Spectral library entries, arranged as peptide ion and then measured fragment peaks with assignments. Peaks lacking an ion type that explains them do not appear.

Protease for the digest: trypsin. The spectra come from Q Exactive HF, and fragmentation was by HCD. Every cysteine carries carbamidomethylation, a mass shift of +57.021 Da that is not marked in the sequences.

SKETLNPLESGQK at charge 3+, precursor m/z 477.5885
101.072 12 immonium Q
102.056 13 immonium E
129.102 89 y1-18
130.086 13 y1-17
145.061 6 SG internal
147.113 28 y1
183.149 47 PL-28 internal
186.087 14 GQ internal
187.144 7 TL-28 internal
198.123 9 b2-18
211.144 12 PL internal
215.139 6 TL internal
216.135 25 b2
228.133 8 LN internal
243.134 6 LE internal
257.160 9 y2-18
258.145 13 y2-17
273.119 18 SGQ internal
327.166 10 b3-18
328.665 7 b6-17^2
332.192 13 y3
337.178 10 b6^2
345.177 8 b3
379.705 67 y7^2
385.706 11 b7^2
419.225 45 y4
428.213 13 b4-18
446.225 24 b4
530.259 39 y5-18
531.315 6 a5
541.299 12 b5-18
548.267 100 y5
559.308 25 b5
656.324 31 b6-17
661.352 35 y6
673.350 49 b6
758.404 65 y7
Reliability: secure

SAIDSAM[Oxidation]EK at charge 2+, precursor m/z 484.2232
129.102 9 y1-18
130.087 5 y1-17
131.082 100 a2
147.113 8 y1
157.134 17 AI-28 internal
159.076 54 b2
185.056 3 DS-18 internal
185.129 4 AI internal
201.123 9 ID-28 internal
203.065 2 DS internal
219.079 2 AM[Oxidation] internal
229.118 12 ID internal
254.151 3 b3-18
256.093 4 DSA-18 internal
258.143 6 y2-18
272.160 4 b3
274.103 6 DSA internal
276.154 12 y2
277.084 6 M[Oxidation]E internal
288.101 2 SAM[Oxidation]-18 internal
300.155 2 AID internal
306.112 2 SAM[Oxidation] internal
348.121 2 AM[Oxidation]E internal
359.193 10 a4
387.184 2 b4
421.137 7 DSAM[Oxidation] internal
423.190 11 y3
494.223 6 y4
517.261 21 y5-64
581.261 31 y5
632.288 44 y6-64
678.274 8 y6-18
696.286 66 y6
745.372 23 y7-64
809.371 24 y7
880.403 2 y8
Reliability: secure

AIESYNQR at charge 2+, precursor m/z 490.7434
102.055 7 immonium E
112.087 1 immonium R-17
136.076 22 immonium Y
157.134 100 a2
158.092 4 y1-17
175.119 14 y1
185.129 25 b2
215.139 2 IE-28 internal
243.135 3 IE internal
286.150 4 y2-17
303.175 5 y2
400.194 5 y3-17
417.219 5 y3
580.280 6 y4
667.315 22 y5
778.347 6 y6-18
779.342 7 y6-17
796.359 36 y6
Reliability: secure

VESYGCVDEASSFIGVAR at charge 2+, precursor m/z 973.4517
102.056 7 immonium E
133.044 9 immonium C(cam)
136.075 22 immonium Y
157.097 5 GV internal
175.119 20 y1
199.071 6 ES-18 internal
201.124 32 a2
217.082 11 ES internal
218.059 15 GC internal
223.108 21 SY-28 internal
229.118 64 b2
246.156 29 y2
251.102 11 SY internal
290.113 7 SYG-18 internal
298.140 30 b3-18
308.125 7 SYG internal
316.150 35 b3
381.122 13 YGC internal
402.246 45 y4
461.202 5 b4-18
468.153 8 SYGC internal
515.331 15 y5
662.397 15 y6
749.425 21 y7
836.459 48 y8
907.501 46 y9
1036.538 36 y10
1151.571 100 y11
1250.640 46 y12
1410.678 29 y13
1467.691 64 y14
1630.734 12 y15
1717.774 11 y16
1718.764 14 y16 13C
Reliability: secure